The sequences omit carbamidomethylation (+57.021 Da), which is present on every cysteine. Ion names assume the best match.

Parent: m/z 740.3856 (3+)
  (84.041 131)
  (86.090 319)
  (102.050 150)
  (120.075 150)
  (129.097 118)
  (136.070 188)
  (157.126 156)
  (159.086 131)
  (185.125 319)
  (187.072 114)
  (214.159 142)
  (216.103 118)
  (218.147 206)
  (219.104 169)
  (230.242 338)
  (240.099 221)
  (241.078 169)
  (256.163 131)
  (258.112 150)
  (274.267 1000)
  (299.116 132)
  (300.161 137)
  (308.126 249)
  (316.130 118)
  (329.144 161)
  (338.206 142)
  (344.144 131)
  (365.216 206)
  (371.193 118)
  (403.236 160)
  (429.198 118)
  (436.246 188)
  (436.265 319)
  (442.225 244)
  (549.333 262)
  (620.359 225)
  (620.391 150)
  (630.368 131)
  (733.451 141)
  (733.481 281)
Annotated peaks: 218.147 is y2, 365.216 is y3, 436.246 is y4, 549.333 is y5, 733.451 is y7, 185.125 is b2, 442.225 is b4
Leading candidate: LAEQIWEEGSDEVLALAFAK (fairly confident, 90%)
Modified residues: none | Error: +8.6 ppm | Intensity explained: 20% | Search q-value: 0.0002 | Measured neutral mass: 2218.135 Da | Order not fixed by the main ion series: L1-A2, E3-Q4, I5-V13, L14-A15, A19-K20

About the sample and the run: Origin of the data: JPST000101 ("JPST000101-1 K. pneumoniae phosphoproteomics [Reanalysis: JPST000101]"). Source species: Klebsiella pneumoniae. The enzyme used for digestion was trypsin. The peptides were measured on TripleTOF 5600.